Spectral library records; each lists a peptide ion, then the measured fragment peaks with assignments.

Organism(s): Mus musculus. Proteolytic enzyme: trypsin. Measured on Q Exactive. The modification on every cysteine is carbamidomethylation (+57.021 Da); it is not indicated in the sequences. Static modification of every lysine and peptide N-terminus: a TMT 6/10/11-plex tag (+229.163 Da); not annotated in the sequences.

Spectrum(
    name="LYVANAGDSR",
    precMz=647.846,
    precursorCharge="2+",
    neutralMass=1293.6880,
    peakList=[
    (112.0866, 2, "immonium R-NH3"),
    (115.0864, 2),
    (158.0925, 5, "y1-NH3"),
    (173.1494, 3),
    (175.1190, 14, "y1"),
    (175.1564, 3),
    (188.1594, 4),
    (230.1703, 49, "cleaved tag"),
    (244.1396, 2, "y2-H2O"),
    (245.1241, 5, "y2-NH3"),
    (262.1510, 100, "y2"),
    (287.1912, 2),
    (303.2227, 2),
    (315.2591, 10, "a1"),
    (331.2183, 11),
    (343.2541, 20, "b1"),
    (344.2137, 2),
    (376.2762, 11),
    (444.2997, 5),
    (452.7194, 5),
    (457.2988, 3),
    (506.3175, 16, "b2"),
    (531.3353, 3),
    (532.3371, 3),
    (547.3409, 14),
    (577.3933, 3, "a3"),
    (591.3666, 6),
    (605.3868, 12, "b3"),
    (619.2860, 2),
    (637.8755, 6),
    (638.3792, 6),
    (638.8547, 7),
    (662.3715, 2),
    (663.3716, 3),
    (676.4240, 9, "b4"),
    (690.3155, 5, "y7"),
    (703.3642, 5),
    (745.4312, 7),
    (746.4312, 8),
    (762.4442, 2),
    (789.3842, 6, "y8"),
    (790.4777, 7),
    (791.4655, 3),
    (848.4676, 4),
    (849.4708, 6),
    (861.5036, 5, "b6"),
    (917.4782, 3),
    (918.5107, 3),
    (935.5215, 2),
    (952.4507, 12, "y9"),
    (961.5651, 2),
    (962.5670, 4),
    (1033.5504, 36, "b8"),
    (1063.6047, 4),
    (1065.5349, 6),
    (1117.6021, 2),
    (1118.5922, 4),
    (1119.5646, 3),
    (1120.5981, 3),
    (1134.6278, 7),
    (1135.6287, 14),
    (1136.6091, 18),
    (1137.5986, 22),
    (1140.5802, 10)
]
)
Match confidence: confident